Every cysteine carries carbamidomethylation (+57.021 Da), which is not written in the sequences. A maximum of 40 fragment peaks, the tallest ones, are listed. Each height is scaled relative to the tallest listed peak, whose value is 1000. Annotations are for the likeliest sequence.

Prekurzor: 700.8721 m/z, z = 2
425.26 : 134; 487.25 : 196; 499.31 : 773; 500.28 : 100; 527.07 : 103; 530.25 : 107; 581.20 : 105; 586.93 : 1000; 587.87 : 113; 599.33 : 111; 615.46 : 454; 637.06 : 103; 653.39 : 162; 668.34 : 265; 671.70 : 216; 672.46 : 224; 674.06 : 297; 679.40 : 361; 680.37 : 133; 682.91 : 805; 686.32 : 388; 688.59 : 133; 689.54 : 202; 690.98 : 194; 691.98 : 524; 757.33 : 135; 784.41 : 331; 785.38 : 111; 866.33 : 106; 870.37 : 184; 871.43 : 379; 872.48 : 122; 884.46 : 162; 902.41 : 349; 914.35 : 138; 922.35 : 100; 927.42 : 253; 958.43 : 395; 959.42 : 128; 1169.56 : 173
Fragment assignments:
m/z 425.26: b4-H2O
m/z 499.31: y5
m/z 500.28: y5 13C
m/z 530.25: b5
m/z 586.93: y12++
m/z 599.33: b6-H2O
m/z 686.32: b7-H2O
m/z 691.98: p-H2O++
m/z 784.41: y8
m/z 785.38: y8 13C
m/z 871.43: y9
m/z 872.48: y9 13C
m/z 884.46: b9-H2O
m/z 902.41: b9
m/z 958.43: y10
m/z 959.42: y10 13C
m/z 1169.56: b12
Top hit: DLTLSSSPTPGIGR 0.90
PTMs: none; Elemental formula: C59H101N17O22; Monoisotopic mass: 1399.7307 Da; Mass error: -0.8 ppm; Bond coverage: 6 of 13; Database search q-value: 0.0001; Measured neutral mass: 1399.730 Da; Residues whose order the peaks leave open: D1-L2, T3-L4, S7-T9, P10-I12, G13-R14

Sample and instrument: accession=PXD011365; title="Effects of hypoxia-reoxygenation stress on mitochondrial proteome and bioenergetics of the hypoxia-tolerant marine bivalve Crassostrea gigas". Sample source (organism): Magallana gigas. Conditions of this sample: material: gill mitochondria; extract: phosphoprotein-enriched mitochondrial proteins. The peptides result from digestion with trypsin. Low-resolution MS/MS; allow 0.5 m/z on fragment masses.